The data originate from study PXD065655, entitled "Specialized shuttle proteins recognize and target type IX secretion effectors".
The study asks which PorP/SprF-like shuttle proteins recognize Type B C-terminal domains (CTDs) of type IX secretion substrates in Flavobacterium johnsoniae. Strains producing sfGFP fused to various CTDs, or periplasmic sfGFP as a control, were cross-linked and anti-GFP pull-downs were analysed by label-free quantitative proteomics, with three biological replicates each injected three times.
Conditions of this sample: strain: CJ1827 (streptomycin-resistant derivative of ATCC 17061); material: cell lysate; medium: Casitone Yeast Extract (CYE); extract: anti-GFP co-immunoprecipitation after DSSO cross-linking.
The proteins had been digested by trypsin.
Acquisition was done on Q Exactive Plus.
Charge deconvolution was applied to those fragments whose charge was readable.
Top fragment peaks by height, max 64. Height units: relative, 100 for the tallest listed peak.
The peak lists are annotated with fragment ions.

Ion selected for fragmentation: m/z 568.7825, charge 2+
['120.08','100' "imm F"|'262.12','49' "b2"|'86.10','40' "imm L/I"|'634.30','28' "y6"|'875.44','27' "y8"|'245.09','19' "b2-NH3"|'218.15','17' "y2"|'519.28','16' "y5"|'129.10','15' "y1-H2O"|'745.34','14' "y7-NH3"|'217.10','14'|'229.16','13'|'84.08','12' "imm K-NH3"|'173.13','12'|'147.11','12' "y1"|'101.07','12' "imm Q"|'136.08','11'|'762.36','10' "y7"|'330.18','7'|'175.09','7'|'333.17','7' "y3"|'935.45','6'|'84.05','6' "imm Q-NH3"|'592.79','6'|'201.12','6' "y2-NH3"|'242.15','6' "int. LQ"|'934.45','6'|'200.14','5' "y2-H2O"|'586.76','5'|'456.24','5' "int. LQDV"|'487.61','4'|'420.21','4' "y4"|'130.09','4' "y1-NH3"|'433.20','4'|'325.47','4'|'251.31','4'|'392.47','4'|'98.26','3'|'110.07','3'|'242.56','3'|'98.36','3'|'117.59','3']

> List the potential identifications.
FNLQDVSDAK (very high)

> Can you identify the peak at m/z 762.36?
What appears at m/z 762.36 is y7, namely the last 7 residues (QDVSDAK), charge 1+.

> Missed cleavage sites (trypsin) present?
None present.

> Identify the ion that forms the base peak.
Ion imm F is the peak at m/z 120.08: the immonium ion of phenylalanine.